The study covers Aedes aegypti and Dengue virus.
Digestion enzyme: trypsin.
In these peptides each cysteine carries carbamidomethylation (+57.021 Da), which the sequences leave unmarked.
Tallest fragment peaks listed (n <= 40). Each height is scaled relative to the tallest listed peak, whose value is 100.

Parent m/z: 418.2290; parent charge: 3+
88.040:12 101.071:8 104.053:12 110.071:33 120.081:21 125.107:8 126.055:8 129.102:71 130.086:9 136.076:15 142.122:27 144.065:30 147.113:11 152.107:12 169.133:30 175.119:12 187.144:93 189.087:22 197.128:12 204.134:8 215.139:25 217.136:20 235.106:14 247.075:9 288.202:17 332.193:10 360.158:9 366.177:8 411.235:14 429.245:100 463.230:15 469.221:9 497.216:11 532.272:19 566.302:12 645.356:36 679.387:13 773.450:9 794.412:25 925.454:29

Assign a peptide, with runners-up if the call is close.
LTIMDLHPGAGK
Estimated confidence: 99%

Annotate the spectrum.
y1	147.113
y2	204.134
y4	332.193
y5	429.245
y6	566.302
y7	679.387
y8	794.412
y9	925.454
y9++	463.230
b2	215.139
y1-H2O	129.102
y1-NH3	130.086
b2-H2O	197.128
a2	187.144
int. MD	247.075
int. IMD	360.158
int. DLH	366.177
int. MDLH	497.216
imm. D	88.040
imm. M	104.053
imm. H	110.071